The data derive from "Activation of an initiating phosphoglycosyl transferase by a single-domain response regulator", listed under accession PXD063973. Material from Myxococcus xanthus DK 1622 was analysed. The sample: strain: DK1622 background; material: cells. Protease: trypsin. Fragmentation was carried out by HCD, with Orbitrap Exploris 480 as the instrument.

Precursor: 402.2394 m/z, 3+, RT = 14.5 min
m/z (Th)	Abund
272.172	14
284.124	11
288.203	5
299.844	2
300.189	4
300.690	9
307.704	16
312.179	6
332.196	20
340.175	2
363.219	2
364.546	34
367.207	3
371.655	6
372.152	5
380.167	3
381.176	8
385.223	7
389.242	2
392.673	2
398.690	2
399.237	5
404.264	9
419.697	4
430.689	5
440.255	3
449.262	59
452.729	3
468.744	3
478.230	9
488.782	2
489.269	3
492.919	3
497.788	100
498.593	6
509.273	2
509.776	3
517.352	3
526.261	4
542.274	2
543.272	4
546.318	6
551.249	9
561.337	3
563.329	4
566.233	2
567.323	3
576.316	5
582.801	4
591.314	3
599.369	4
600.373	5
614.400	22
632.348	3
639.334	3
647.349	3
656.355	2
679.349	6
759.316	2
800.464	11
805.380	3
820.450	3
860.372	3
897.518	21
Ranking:
1. LPPPGEPLTKR: 0.99
Formula: C55H93N15O15
Precursor mass error: -1.0 ppm
Intensity explained: 65%
Cleavages seen: 7 of 10
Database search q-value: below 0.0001
From protein: Uncharacterized protein (MXAN_4211, Q1D4N7)
Location: 137-147
Neutral mass: 1203.696 Da
Residues whose order the peaks leave open: G5-E6, T9-R11
Identified fragments:
- y9++, 497.788
- y8++, 449.262
- y10+++, 364.546
- y5+, 614.400
- y8+, 897.518
- y9+++, 332.196
- y5++, 307.704
- y7+, 800.464
- int. PGE, 284.124
- y3+, 404.264
- int. PPPGE, 478.230
- int. PPGE, 381.176
- y10++, 546.318
- y4+, 517.352
- y8-H2O++, 440.255
- b6+, 591.314
- y8+++, 299.844
- y6-H2O++, 363.219
- y9-H2O++, 488.782